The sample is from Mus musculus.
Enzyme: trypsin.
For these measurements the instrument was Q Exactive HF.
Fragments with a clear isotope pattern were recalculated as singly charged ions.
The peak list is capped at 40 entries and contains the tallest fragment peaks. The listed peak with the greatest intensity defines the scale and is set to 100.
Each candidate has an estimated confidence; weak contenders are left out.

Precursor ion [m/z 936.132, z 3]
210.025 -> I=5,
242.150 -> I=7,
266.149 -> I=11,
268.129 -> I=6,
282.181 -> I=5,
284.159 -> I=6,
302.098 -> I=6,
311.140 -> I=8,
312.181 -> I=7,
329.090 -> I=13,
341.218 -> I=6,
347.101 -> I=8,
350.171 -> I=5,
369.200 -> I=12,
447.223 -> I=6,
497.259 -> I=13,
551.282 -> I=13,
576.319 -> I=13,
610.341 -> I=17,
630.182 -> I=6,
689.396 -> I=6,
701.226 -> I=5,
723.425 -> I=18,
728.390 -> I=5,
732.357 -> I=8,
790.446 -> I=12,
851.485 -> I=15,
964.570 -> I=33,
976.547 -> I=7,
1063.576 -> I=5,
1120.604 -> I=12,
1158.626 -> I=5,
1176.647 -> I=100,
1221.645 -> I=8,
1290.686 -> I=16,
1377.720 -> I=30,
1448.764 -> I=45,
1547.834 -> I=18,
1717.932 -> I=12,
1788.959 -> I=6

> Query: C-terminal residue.
R (arginine).

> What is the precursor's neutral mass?
2805.374 Da, i.e. (m/z − 1.00728) × 3.

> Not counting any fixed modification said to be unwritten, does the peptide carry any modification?
Yep: carbamidomethylation on C5.

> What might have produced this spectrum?
- SVEGC[Carbamidomethyl]ADDALAGLVASNPDLQLLQGHR [99%]

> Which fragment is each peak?
y10 1176.647
y13 1448.764
y8 964.570
y12 1377.720
y14 1547.834
y6 723.425
y5 610.341
y11 1290.686
y7 851.485
y4 497.259
EGC[Carbamidomethyl]-H2O internal 329.090
y3 369.200
y16 1717.932
EGC[Carbamidomethyl] internal 347.101
y2 312.181
LQ internal 242.150
y17 1788.959
ADD internal 302.098
AGLV internal 341.218
y10-H2O 1158.626

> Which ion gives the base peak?
The annotation at m/z 1176.647 is y10, which stands for the last 10 residues (PDLQLLQGHR), charge 1+.